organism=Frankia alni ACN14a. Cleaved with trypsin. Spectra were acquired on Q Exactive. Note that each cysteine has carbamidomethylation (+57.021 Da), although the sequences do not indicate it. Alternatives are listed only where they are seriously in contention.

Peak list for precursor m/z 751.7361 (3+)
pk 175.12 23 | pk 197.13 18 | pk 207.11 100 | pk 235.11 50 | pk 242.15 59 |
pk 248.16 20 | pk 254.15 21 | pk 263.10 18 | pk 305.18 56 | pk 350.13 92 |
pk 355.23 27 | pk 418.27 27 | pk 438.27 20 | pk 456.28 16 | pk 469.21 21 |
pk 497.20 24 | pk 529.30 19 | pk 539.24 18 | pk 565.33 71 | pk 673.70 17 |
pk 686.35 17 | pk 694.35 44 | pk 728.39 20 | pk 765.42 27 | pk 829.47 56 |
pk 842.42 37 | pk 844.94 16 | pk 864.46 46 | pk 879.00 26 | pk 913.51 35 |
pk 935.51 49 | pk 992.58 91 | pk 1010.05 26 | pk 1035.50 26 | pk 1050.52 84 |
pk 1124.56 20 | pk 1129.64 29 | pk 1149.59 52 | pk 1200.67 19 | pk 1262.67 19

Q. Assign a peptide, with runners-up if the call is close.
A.
1. AYDFVKETVAHGGTVLFIGTK (confidence 99%)

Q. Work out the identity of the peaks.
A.
ion	m/z
a2	207.11
b3	350.13
y10	992.58
y3	305.18
y16^2	829.47
b2	235.11
y11	1129.64
y4	418.27
y15^2	765.42
y17^2	879.00
y19^2	1010.05
b4	497.20
a4	469.21
y2	248.16
b10	1124.56
y12	1200.67
int DF	263.10
y19^3	673.70
b16^2	844.94
Likely also present: AAVLVDAGIGYGELR, charge 2, m/z 752.41; its peaks: y1 175.12, b3 242.15, b4 355.23, y6 694.35, y8 864.46, y10 1050.52, y11 1149.59, y12 1262.67